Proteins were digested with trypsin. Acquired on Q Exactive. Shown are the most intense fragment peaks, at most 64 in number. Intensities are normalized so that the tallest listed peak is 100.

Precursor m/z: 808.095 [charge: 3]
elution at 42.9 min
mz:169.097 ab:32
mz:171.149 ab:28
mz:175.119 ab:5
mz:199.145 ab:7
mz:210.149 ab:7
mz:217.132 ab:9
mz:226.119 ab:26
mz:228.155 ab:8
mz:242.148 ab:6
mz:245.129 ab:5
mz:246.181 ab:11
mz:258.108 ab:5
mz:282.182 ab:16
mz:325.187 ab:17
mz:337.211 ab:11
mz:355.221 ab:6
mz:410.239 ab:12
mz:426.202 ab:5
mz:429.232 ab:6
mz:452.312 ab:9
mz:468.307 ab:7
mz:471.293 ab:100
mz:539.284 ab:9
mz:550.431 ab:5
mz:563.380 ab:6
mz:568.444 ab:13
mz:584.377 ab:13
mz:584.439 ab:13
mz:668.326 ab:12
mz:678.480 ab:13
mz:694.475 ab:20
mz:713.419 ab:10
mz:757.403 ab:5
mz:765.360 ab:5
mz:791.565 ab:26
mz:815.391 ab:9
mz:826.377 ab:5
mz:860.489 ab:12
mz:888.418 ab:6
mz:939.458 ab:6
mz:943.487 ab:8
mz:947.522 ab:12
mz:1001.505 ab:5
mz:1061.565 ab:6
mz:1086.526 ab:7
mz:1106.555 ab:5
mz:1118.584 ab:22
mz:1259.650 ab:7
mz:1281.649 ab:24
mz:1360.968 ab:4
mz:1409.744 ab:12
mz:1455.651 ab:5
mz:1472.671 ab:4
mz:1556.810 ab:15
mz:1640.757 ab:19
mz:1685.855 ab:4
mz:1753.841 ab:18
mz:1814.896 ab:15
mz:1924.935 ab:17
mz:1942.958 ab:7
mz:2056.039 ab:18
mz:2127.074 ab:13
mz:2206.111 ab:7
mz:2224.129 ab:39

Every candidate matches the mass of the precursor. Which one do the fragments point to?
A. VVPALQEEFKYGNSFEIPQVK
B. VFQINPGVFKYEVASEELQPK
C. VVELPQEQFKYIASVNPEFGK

VVPALQEEFKYGNSFEIPQVK (A).

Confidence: high, 99%
Fragment ions:
- 246.181: y2
- 471.293: y4
- 584.377: y5
- 713.419: y6
- 860.489: y7
- 947.522: y8
- 1061.565: y9
- 1118.584: y10
- 1281.649: y11
- 1409.744: y12
- 1556.810: y13
- 1685.855: y14
- 1814.896: y15
- 1942.958: y16
- 2056.039: y17
- 2127.074: y18
- 2224.129: y19
- 199.145: b2
- 1924.935: y16-H2O
- 2206.111: y19-H2O
- 171.149: a2
- 169.097: PA internal
- 226.119: PQ internal
- 242.148: LQ internal
- 258.108: QE internal
- 282.182: PAL internal
- 325.187: PQV internal
- 410.239: PALQ internal
- 539.284: PALQE internal
- 668.326: PALQEE internal